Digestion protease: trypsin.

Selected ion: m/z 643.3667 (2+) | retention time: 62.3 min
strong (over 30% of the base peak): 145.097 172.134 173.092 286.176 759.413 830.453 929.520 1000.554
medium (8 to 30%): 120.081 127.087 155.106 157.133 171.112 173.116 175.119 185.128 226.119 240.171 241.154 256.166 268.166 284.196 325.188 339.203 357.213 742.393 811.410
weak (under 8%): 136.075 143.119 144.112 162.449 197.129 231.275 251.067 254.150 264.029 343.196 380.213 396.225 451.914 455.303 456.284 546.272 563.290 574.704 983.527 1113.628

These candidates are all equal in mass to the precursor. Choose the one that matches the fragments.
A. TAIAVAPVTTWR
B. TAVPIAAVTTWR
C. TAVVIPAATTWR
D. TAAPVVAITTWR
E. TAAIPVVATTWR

A. Matched b and y ions per candidate: 11 for A, 4 for B, 4 for C, 4 for D and 6 for E.

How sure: 99%
Peaks accounted for:
y1 +R 175.119
y4 +TTW 563.290
y6 +PV 759.413
y6++ 380.213
y7 +A 830.453
y8 +V 929.520
y9 +A 1000.554
b2 +TA 173.092
b3 +I 286.176
b4 +A 357.213
b5 +V 456.284
y4-NH3 546.272
y6-NH3 742.393
y9-NH3 983.527
b3-H2O 268.166
b4-H2O 339.203
a2 145.097
internal AV-CO 143.119
internal AI-CO 157.133
internal AV 171.112
internal AI 185.128
internal PV 197.129
internal AIA 256.166
internal IAV 284.196